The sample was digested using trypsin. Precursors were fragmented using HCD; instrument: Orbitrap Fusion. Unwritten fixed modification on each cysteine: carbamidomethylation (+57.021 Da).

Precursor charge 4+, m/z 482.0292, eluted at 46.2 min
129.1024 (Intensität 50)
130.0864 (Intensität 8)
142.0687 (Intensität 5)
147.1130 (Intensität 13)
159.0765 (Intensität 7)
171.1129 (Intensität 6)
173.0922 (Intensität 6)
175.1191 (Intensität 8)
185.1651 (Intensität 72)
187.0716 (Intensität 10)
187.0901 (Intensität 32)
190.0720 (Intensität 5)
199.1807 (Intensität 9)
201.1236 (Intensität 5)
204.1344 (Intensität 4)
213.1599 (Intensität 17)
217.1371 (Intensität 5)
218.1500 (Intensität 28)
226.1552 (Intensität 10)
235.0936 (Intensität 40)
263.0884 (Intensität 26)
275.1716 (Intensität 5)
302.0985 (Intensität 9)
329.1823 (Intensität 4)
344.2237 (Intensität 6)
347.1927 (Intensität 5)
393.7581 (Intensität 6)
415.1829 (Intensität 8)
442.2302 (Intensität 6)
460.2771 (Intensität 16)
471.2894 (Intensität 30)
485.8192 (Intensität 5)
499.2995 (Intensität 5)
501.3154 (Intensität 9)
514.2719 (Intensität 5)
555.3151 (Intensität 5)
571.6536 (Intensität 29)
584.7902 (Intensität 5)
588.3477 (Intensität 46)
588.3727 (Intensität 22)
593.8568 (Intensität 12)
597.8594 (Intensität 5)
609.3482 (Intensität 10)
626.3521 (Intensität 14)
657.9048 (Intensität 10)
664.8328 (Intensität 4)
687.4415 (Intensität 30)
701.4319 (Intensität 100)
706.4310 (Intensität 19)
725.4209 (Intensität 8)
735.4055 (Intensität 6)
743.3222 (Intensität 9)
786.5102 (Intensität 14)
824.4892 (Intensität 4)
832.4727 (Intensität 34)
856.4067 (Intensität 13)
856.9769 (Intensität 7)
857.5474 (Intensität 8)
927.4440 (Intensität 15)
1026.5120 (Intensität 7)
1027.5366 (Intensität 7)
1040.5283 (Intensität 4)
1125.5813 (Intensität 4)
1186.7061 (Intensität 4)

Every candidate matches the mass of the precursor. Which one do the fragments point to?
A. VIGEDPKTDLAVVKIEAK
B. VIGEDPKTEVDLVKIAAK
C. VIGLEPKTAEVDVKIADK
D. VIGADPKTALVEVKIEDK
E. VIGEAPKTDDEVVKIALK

Option A: VIGEDPKTDLAVVKIEAK. A count of matched b and y ions gives 20 for A, 12 for B, 7 for C, 7 for D and 6 for E.

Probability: 0.99
Fragment annotation: 147.1130 y1 +K, 218.1500 y2 +A, 347.1927 y3 +E, 460.2771 y4 +I, 588.3727 y5 +K, 687.4415 y6 +V, 344.2237 y6 2+, 786.5102 y7 +V, 393.7581 y7 2+, 857.5474 y8 +A, 485.8192 y9 2+ +L, 1186.7061 y11 +TD, 593.8568 y11 2+, 657.9048 y12 2+ +K, 706.4310 y13 2+ +P, 471.2894 y13 3+, 856.9769 y16 2+ +GED, 571.6536 y16 3+, 609.3482 y17 3+ +I, 213.1599 b2 +VI, 129.1024 y1-H2O, 130.0864 y1-NH3, 201.1236 y2-NH3, 329.1823 y3-H2O, 185.1651 a2, 159.0765 int GE-CO, 171.1129 int IG, 187.0716 int GE, 226.1552 int PK, 302.0985 int GED, 415.1829 int IGED, 442.2302 int DPKT, 555.3151 int PKTDL, 626.3521 int PKTDLA